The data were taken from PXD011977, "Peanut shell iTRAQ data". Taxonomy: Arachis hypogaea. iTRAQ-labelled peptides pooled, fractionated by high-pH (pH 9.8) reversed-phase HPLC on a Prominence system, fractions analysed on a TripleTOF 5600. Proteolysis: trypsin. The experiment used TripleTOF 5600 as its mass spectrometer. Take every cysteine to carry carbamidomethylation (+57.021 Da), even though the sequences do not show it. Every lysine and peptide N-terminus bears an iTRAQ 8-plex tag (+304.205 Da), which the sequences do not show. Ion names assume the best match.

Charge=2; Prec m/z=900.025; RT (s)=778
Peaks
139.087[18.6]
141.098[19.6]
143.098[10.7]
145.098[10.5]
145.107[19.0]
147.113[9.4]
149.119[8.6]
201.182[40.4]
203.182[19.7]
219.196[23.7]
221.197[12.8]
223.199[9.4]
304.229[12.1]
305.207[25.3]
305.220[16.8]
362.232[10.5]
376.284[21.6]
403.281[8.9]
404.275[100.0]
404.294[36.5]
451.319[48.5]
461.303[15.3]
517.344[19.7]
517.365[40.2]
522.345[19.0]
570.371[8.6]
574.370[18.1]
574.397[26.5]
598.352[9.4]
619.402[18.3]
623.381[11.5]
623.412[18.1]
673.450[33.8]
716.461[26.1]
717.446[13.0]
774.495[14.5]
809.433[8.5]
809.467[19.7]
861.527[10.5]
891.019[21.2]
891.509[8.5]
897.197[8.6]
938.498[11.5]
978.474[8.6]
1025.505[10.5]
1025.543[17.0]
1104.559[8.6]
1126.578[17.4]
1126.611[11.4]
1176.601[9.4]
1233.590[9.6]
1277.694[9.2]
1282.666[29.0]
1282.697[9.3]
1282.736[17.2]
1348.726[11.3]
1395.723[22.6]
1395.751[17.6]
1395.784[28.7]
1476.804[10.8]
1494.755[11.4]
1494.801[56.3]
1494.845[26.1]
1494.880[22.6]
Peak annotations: 376.284 a1, 404.275 b1, 451.319 y1, 517.365 b2, 574.397 b3, 623.412 y3, 673.450 b4, 774.495 b5, 809.467 y5, 861.527 b6, 891.019 p-H2O^2, 891.509 p-NH3^2, 938.498 y6, 1025.543 y7, 1126.578 y8, 1277.694 b10, 1282.666 y10, 1348.726 b11, 1395.751 y11
ID: VIGVTSEGETAK
P(correct): 0.99
Mods: only the fixed ones; Cleavages seen: 10 of 11; Precursor neutral mass: 1798.035 Da